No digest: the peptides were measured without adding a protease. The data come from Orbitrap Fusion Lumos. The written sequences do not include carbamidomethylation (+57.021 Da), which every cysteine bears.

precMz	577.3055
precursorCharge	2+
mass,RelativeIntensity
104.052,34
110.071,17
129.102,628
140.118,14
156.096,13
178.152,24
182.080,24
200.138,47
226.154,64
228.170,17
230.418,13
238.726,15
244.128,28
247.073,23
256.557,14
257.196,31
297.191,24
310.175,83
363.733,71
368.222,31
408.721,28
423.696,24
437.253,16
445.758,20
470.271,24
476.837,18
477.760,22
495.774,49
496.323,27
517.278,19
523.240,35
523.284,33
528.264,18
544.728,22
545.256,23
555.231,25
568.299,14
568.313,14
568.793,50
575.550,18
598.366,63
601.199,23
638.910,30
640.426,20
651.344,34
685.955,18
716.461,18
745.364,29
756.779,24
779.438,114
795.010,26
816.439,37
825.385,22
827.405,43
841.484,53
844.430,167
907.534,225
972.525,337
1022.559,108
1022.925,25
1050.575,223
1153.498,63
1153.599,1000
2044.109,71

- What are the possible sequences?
  MDKKQNVKY - firm

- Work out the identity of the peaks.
  1153.599 prec, 972.525 b8, 907.534 y7, 844.430 b7, 779.438 y6, 1022.559 y8, 310.175 y2, 568.793 prec-NH3 2+, 827.405 b7-NH3, 816.439 a7, 104.052 Imm-M, 651.344 y5, 523.284 y4, 745.364 b6, 470.271 internal KQNV, 182.080 y1, 247.073 b2, 477.760 b8-H2O 2+, 445.758 y7-NH3 2+, 568.299 prec-H2O 2+

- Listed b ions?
  b2, b6, b7 and b8.

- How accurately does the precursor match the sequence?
  With a calculated m/z of 577.3053, the error comes to +0.3 ppm.